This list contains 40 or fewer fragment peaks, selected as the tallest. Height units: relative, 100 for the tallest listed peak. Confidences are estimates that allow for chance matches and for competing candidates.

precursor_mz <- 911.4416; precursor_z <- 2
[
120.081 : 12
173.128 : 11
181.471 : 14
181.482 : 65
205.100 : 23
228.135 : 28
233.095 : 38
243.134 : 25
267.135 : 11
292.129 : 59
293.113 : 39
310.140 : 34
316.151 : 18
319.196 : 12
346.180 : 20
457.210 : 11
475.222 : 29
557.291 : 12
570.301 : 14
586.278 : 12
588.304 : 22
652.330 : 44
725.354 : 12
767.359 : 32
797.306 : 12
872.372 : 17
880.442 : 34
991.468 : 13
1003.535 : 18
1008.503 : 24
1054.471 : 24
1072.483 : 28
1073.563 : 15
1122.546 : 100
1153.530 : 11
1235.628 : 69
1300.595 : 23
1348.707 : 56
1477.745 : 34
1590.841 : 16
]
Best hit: TVDLQDAEEAVELVQY (90%)
Molecular formula: C79H124N18O31
Calculated mass: 1820.8680 Da
Matched intensity: 25%
Bonds covered: 5 of 15
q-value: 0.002
Taxon: Homo sapiens
Peptide ends: one end was not made by the enzyme
Residues the ladder does not order: T1-D3, L4-Q5, D6-A10, V11-E12, L13-V14, Q15-Y16
Ion assignments:
  310.140 y2
  316.151 b3
  557.291 b5
  1072.483 b10
  1300.595 b12
  292.129 y2-H2O
  293.113 y2-NH3
  725.354 b7-H2O
  1054.471 b10-H2O
  1153.530 b11-H2O
  173.128 a2

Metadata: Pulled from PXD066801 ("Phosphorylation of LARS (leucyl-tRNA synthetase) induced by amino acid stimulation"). The specimen is from Homo sapiens. Sample details: strain: HEK293T; material: cells; genotype: overexpression of FLAG-tagged LARS; extract: anti-FLAG affinity purification, in-gel digest of LARS band. Proteins were subjected to digestion with trypsin. The instrument was Orbitrap Eclipse.